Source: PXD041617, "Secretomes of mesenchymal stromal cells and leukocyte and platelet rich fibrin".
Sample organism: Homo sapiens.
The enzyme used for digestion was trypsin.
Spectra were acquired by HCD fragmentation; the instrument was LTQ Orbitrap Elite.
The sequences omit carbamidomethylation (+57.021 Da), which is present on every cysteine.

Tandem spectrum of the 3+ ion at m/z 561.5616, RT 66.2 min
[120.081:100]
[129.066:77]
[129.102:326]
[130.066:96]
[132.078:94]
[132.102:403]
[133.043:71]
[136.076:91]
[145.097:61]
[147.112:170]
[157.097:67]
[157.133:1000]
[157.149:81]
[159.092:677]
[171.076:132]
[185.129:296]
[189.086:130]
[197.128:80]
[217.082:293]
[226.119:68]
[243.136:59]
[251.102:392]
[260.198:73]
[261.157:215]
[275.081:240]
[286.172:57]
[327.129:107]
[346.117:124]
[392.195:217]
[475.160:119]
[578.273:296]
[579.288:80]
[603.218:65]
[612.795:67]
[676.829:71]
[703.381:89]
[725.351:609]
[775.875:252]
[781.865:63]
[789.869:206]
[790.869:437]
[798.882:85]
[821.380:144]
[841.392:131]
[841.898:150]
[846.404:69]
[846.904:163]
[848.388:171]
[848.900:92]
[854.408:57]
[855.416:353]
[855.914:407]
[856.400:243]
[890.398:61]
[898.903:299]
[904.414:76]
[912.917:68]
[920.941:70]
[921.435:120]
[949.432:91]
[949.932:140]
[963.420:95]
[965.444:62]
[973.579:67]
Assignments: 147.112 y(1), 261.157 y(2), 392.195 y(3), 578.273 y(4), 821.380 y(6), 965.444 y(8), 275.081 b(2), 346.117 b(3), 475.160 b(4), 603.218 b(5), 129.102 y(1)-H2O, 890.398 y(7)-H2O, 133.043 C(cam) immonium, 159.092 W immonium
Proposed peptides:
1. NCAEQDGSGWWMNK (0.99)
Share of listed intensity explained: 25%
Bond coverage: 10 of 13
Taxon: Homo sapiens
Measured neutral mass: 1681.663 Da
Termini: one end was not made by the enzyme